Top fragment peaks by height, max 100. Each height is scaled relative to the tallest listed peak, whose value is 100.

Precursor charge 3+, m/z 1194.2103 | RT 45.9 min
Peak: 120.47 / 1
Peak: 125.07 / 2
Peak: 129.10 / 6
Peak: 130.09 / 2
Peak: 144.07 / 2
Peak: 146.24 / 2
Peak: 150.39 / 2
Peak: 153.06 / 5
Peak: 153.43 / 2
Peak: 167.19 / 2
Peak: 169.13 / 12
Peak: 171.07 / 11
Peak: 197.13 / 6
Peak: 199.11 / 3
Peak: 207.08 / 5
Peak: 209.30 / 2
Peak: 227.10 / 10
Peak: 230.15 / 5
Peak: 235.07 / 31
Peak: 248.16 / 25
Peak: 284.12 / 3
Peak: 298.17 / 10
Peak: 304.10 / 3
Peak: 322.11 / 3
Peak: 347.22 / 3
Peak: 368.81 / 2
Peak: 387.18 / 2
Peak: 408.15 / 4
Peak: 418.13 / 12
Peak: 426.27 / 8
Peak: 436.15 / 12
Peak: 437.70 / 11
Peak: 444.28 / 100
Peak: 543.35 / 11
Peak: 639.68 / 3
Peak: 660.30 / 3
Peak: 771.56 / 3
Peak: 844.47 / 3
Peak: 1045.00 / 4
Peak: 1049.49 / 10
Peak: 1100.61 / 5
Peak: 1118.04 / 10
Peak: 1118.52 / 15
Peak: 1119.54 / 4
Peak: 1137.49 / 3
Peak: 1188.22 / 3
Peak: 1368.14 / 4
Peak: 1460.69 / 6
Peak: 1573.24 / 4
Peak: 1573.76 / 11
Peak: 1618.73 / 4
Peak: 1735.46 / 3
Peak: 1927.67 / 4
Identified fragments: y1-H2O (129.10), y1-NH3 (130.09), internal VP-CO (169.13), b2-CH4SO (171.07), internal VP (197.13), internal PE-CO (199.11), a2 (207.08), internal PE (227.10), y2-H2O (230.15), b2 (235.07), y2 (248.16), internal PEG (284.12), internal PVT (298.17), b3-H2O (304.10), b3 (322.11), y3 (347.22), a4 (408.15), b4-H2O (418.13), y4-H2O (426.27), b4 (436.15), y4 (444.28), y5 (543.35), y10 (1100.61), y20²⁺ (1118.04), p-H2O³⁺ (1188.22), y30²⁺ (1573.24)
Putative IDs:
* M[Oxidation]SSNPEGGAGSELIFGGYDHSHFSGSLNWVPVTK, 90%
Formula: C158H230N42O52S | Monoisotopic mass: 3579.6365 Da | Mass error: -7.7 ppm | Explained intensity: 73% | Source protein: Cathepsin E (CTSE, P14091) | Location: 219-252 | Species: Homo sapiens | Precursor neutral mass: 3579.609 Da | Stretches of unproven order: M1-S2, P5-I14, F15-S24, G25-W29, T33-K34

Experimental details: Source species: Homo sapiens. Fragmentation by HCD.